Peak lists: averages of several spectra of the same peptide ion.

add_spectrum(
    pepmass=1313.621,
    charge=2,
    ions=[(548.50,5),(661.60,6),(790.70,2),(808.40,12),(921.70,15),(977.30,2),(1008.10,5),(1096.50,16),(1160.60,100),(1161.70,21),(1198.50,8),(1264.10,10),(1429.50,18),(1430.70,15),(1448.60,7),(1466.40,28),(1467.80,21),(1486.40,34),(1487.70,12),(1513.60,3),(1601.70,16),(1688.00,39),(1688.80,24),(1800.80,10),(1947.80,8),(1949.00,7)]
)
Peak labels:
- y10, 1160.60
- y13, 1429.50
- y14, 1486.40
- y16, 1688.00
- y17, 1800.80
- y18, 1947.80
- y22++, 1198.50
- b14, 1466.40
- b7-H2O, 808.40
- b9-H2O, 1008.10
- b14-H2O, 1448.60
- y10 M+1, 1161.70
- y13 M+1, 1430.70
- y16 M+1, 1688.80
- y18 M+1, 1949.00
Match: ETYDGLFISNGPGDPSLM[+15.9949]DLVVDR
Assignment confidence: 90%
PTMs: oxidation on M18 | Chemical formula: C114H176N28O41S | Monoisotopic mass: 2625.2268 Da | Explained intensity: 76% | Cleavages seen: 7 of 23 | Protein: Multifunctional protein ura1 (ura1, Q09794) | Residues: 299-322 | Protein's organism: Schizosaccharomyces pombe | Order taken from the database: E1-T2, Y3-L6, S9-N10, P12-D14, P15-R24

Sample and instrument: The sample was obtained from Schizosaccharomyces pombe. Fragmentation = CID. Fragment masses are of low resolution, good to about 0.5 m/z.